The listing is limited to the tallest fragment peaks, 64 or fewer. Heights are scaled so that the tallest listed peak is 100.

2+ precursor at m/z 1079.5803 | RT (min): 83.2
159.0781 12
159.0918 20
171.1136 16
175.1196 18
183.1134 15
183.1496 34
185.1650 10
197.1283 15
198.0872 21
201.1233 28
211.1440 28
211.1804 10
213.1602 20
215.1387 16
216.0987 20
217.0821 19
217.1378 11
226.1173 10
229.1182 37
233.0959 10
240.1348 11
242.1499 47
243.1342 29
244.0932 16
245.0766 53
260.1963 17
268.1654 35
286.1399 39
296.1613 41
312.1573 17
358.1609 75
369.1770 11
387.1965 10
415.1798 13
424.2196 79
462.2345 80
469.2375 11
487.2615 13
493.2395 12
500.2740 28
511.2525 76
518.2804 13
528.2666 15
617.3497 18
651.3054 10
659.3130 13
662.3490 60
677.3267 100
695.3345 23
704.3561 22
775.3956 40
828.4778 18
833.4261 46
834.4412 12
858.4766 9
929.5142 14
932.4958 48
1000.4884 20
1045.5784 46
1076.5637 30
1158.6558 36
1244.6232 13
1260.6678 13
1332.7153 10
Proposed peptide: GIDELVEMILLVSEVEELK [99%]
Calculated monoisotopic mass: 2157.1490 Da
Precursor error: -1.4 ppm
Bond coverage: 11 of 18
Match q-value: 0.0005
Ions assigned: b2 (171.11), y2 (260.20), b3 (286.14), int IDE (358.16), b4 (415.18), int EMIL (487.26), y4-H2O (500.27), y4 (518.28), b5 (528.27), y5 (617.35), y7 (833.43), y8 (932.50), b9 (1000.49), y9 (1045.58), y10 (1158.66)

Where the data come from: Proteomics-type runs of Bacillus samples. Proteolysis: trypsin.